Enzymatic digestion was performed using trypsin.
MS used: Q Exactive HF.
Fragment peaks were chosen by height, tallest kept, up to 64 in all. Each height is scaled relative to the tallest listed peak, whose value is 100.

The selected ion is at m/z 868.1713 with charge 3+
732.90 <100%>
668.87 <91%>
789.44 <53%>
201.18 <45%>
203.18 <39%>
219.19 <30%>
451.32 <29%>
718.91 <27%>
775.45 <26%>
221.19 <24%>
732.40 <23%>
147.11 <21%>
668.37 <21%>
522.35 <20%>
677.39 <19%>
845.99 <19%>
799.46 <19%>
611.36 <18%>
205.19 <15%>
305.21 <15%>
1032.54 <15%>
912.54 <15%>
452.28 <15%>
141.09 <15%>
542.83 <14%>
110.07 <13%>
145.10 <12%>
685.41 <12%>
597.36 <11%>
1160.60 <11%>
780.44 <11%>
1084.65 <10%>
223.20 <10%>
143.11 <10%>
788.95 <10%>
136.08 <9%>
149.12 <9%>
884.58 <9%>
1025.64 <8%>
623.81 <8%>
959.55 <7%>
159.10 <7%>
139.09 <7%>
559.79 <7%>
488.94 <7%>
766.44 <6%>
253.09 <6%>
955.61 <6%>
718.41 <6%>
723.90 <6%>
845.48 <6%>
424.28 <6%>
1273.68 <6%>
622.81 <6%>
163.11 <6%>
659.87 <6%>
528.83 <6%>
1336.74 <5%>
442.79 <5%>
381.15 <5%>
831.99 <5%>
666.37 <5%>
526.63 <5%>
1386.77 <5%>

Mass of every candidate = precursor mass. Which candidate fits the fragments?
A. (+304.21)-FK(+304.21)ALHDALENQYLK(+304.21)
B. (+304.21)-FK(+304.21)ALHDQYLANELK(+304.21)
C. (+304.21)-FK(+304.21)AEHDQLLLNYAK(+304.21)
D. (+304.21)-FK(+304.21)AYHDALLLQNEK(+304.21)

The answer is C. Matching the b and y ions to the spectrum gives 5 for A, 5 for B, 18 for C and 5 for D.

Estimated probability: 99%
Explained peaks: 451.32 -> y1 | 522.35 -> y2 | 685.41 -> y3 | 799.46 -> y4 | 912.54 -> y5 | 452.28 -> b1 | 884.58 -> b2 | 442.79 -> b2²⁺ | 955.61 -> b3 | 1084.65 -> b4 | 542.83 -> b4²⁺ | 611.36 -> b5²⁺ | 1336.74 -> b6 | 668.87 -> b6²⁺ | 732.90 -> b7²⁺ | 789.44 -> b8²⁺ | 845.99 -> b9²⁺ | 959.55 -> b11²⁺ | 659.87 -> b6-H2O²⁺ | 723.90 -> b7-H2O²⁺ | 780.44 -> b8-H2O²⁺ | 424.28 -> a1 | 253.09 -> internal HD | 110.07 -> imm. H | 136.08 -> imm. Y | 305.21 -> whole tag